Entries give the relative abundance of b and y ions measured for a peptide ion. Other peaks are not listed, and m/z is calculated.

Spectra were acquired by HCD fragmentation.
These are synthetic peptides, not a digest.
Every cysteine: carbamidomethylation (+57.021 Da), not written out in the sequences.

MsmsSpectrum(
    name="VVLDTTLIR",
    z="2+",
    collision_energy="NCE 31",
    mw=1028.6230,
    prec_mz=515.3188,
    mz=[175.119,199.144,288.203,312.228,401.287,416.250,427.255,502.335,603.382,718.409,831.493,930.562],
    i=[6,44,2,3,3,1,1,6,22,35,100,7],
    ion=["y1+","b2+","y2+","b3+","y3+","y7++","b4+","y4+","y5+","y6+","y7+","y8+"]
)

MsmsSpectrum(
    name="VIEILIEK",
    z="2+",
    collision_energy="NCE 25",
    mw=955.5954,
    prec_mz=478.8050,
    mz=[147.113,213.160,276.155,342.202,389.239,429.271,455.286,502.324,615.408,744.450,857.534],
    i=[1,30,4,5,5,6,2,6,13,100,14],
    ion=["y1+","b2+","y2+","b3+","y3+","y7++","b4+","y4+","y5+","y6+","y7+"]
)

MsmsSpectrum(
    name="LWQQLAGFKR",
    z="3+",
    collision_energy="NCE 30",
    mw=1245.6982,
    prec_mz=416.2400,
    mz=[175.119,254.156,289.674,300.171,303.214,346.216,410.245,428.229,450.282,474.275,507.304,536.801,556.288,567.314,578.341,691.425,819.484,947.542],
    i=[100,8,21,31,13,16,13,5,11,27,84,16,11,32,98,61,50,6],
    ion=["y1+","y4++","y5++","b2+","y2+","y6++","y7++","b3+","y3+","y8++","y4+","b9++","b4+","y9++","y5+","y6+","y7+","y8+"]
)

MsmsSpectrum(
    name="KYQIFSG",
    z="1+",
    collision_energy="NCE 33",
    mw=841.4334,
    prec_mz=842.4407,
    mz=[163.071,292.166,310.140,420.224,533.308,680.377,767.409],
    i=[6,30,18,100,81,43,17],
    ion=["y2+","b2+","y3+","b3+","b4+","b5+","b6+"]
)

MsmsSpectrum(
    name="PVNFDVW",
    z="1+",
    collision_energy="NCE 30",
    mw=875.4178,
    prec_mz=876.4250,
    mz=[197.128,205.097,304.166,311.171,458.240,573.267,672.335],
    i=[32,4,5,76,22,100,13],
    ion=["b2+","y1+","y2+","b3+","b4+","b5+","b6+"]
)

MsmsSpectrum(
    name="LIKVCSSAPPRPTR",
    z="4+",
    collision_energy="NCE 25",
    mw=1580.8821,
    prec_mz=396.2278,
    mz=[175.119,227.175,241.814,313.690,362.217,373.219,397.735,409.880,441.251,452.579,484.767,490.273,564.783,614.317,678.364],
    i=[1,3,2,2,18,1,9,1,13,100,22,77,44,75,4],
    ion=["y1+","b2+","y6+++","y5++","y6++","y3+","y7++","y11+++","y8++","y12+++","y9++","y13+++","y10++","y11++","y12++"]
)

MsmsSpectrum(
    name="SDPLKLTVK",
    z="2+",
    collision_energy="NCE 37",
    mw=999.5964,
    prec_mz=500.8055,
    mz=[147.113,203.066,246.181,300.119,347.229,351.250,399.776,413.203,457.289,460.313,588.408,654.382,701.492,755.430,798.545],
    i=[33,23,8,8,17,3,100,3,6,24,49,2,32,2,27],
    ion=["y1+","b2+","y2+","b3+","y3+","y6++","y7++","b4+","y8++","y4+","y5+","b6+","y6+","b7+","y7+"]
)

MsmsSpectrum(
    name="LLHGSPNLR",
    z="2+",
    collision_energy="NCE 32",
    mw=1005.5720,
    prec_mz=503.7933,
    mz=[175.119,227.175,364.234,390.709,447.251,499.299,508.288,586.331,643.352,780.411],
    i=[4,1,10,100,8,8,1,9,53,18],
    ion=["y1+","b2+","b3+","y7++","y8++","y4+","b5+","y5+","y6+","y7+"]
)

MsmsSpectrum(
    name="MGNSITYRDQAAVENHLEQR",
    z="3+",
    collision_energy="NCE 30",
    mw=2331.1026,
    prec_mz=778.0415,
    mz=[175.119,189.069,303.112,303.178,341.685,390.144,398.707,432.220,463.228,512.762,545.304,548.281,583.799,619.285,654.804,682.363,783.393,796.406,864.924,894.410,915.448,925.449,971.990,1015.506,1024.517,1038.467,1072.528,1079.503,1095.554,1101.038,1166.591,1308.600,1407.669],
    i=[12,12,19,44,25,19,25,19,12,12,31,12,12,12,19,25,6,38,19,19,100,50,38,62,25,12,25,6,19,62,12,12,6],
    ion=["y1+","b2+","b3+","y2+","y5++","b4+","y6++","y3+","y7++","y8++","y4+","y9++","y10++","b11++","b12++","y5+","y13++","y6+","y14++","b16++","y15++","y7+","y16++","y17++","y8+","b9+","y18++","b19++","y9+","y19++","y10+","b12+","b13+"]
)

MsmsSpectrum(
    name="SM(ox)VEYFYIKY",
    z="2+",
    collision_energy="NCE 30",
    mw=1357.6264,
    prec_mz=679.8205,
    mz=[182.081,235.075,310.176,334.143,423.260,463.186,586.324,626.249,733.392,773.317,896.455,936.381,1025.498,1124.566],
    i=[4,100,71,28,16,13,16,7,13,7,17,5,28,46],
    ion=["y1+","b2+","y2+","b3+","y3+","b4+","y4+","b5+","y5+","b6+","y6+","b7+","y7+","y8+"]
)